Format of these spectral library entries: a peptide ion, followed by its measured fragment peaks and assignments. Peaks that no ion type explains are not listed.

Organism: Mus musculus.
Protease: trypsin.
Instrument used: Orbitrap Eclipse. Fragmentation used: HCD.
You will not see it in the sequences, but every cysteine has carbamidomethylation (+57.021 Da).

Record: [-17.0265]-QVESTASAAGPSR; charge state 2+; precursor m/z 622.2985
102.054:24 [immonium E]
158.092:17 [y1-NH3]
175.119:73 [y1]
183.112:33 [a2]
211.108:24 [b2]
340.150:34 [b3]
416.225:51 [y4]
487.264:33 [y5]
510.220:31 [b5-H2O]
558.301:39 [y6]
581.253:22 [b6-H2O]
645.334:100 [y7]
716.368:70 [y8]
817.415:21 [y9]
904.451:16 [y10]
Match probability: 0.98

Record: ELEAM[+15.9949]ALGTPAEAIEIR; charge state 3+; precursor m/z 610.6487
102.055:30 [a1]
175.118:42 [y1]
215.139:78 [a2]
288.203:37 [y2]
290.117:22 [internal-AM[+15.9949]A]
298.139:26 [internal-PAE]
314.171:24 [internal-LEA]
369.177:21 [internal-PAEA]
417.247:30 [y3]
425.207:30 [b4-H2O]
449.754:61 [y8²⁺]
530.329:34 [y4]
572.239:26 [b5-H2O]
601.367:54 [y5]
730.410:83 [y6]
801.447:59 [y7]
898.499:100 [y8]
1038.557:34 [y10-H2O]
Match probability: 0.99